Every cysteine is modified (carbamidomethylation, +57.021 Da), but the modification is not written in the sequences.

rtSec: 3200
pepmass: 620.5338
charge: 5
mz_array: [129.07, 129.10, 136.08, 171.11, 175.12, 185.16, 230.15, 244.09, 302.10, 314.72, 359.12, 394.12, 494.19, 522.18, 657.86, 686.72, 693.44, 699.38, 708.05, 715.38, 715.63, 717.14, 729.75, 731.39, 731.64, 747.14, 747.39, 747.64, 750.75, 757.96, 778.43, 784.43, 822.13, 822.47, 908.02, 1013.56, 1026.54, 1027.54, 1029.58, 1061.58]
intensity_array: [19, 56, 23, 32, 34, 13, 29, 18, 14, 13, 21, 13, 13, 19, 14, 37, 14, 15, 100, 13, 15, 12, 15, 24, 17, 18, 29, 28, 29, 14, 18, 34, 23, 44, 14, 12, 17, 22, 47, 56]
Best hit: IGADDYITKPFSM[Oxidation]EELVFRIEAILRR 90%
Calculated mass: 3097.6270 Da
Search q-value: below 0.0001
Order not fixed by the main ion series: I1-G2, A3-Y6, P10-E14, L16-E21, A22-R25
Fragment assignments: 129.07 = int GA; 136.08 = Y immonium; 171.11 = b2; 175.12 = y1; 230.15 = int TK; 244.09 = int GAD; 302.10 = int ADD; 314.72 = y5++; 359.12 = int GADD; 394.12 = int DDY; 693.44 = y11++; 708.05 = y17+++; 750.75 = y18+++; 757.96 = y12++; 784.43 = y19+++; 822.13 = y20+++; 822.47 = y20+++ 13C; 1029.58 = y17-CH4SO++; 1061.58 = y17++

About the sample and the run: This one is from Prevotella intermedia ATCC 25611 = DSM 20706. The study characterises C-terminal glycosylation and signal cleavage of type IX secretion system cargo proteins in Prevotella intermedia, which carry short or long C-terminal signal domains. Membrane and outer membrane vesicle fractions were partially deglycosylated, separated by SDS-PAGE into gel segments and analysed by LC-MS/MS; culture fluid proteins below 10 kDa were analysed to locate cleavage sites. The digestion used trypsin. The instrument used was Orbitrap Fusion Lumos.